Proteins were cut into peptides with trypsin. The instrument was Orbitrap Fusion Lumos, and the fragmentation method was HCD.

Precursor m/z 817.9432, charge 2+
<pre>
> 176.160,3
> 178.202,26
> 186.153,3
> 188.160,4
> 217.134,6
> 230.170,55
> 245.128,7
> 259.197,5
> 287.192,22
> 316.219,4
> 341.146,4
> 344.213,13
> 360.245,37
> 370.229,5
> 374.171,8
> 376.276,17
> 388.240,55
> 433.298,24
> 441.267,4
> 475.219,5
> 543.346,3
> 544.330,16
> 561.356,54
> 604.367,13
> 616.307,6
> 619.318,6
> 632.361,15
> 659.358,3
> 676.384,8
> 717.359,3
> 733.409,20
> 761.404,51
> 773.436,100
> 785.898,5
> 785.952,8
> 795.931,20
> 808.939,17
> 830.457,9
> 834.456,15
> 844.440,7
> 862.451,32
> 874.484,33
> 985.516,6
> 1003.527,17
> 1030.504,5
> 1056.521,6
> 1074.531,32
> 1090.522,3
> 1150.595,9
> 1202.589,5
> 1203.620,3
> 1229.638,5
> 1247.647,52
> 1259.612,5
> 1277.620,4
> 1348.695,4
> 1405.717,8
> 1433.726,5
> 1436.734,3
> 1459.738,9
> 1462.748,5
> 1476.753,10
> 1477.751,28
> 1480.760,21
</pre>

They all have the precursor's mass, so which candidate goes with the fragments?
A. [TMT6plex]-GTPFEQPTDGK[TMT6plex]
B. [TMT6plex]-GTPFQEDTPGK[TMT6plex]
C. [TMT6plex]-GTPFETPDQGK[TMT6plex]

C, i.e. [TMT6plex]-GTPFETPDQGK[TMT6plex]. Count the b and y ions that match: 13 for A, 11 for B and 18 for C.

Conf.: 0.99
Peaks accounted for:
217.13 → int PF-CO
230.17 → intact tag
245.13 → int PF
259.20 → a1
287.19 → b1
341.15 → int PDQ
360.25 → a2
370.23 → b2-H2O
374.17 → int PFE
376.28 → y1
388.24 → b2
433.30 → y2
475.22 → int TPFE
543.35 → y3-H2O
544.33 → y3-NH3
561.36 → y3
604.37 → a4
632.36 → b4
659.36 → y4-NH3
676.38 → y4
733.41 → a5
761.40 → b5
773.44 → y5
808.94 → precursor-H2O²⁺
834.46 → a6
844.44 → b6-H2O
862.45 → b6
874.48 → y6
985.52 → y7-H2O
1003.53 → y7
1056.52 → b8-H2O
1074.53 → b8
1150.60 → y8
1202.59 → b9
1229.64 → y9-H2O
1247.65 → y9
1259.61 → b10
1348.70 → y10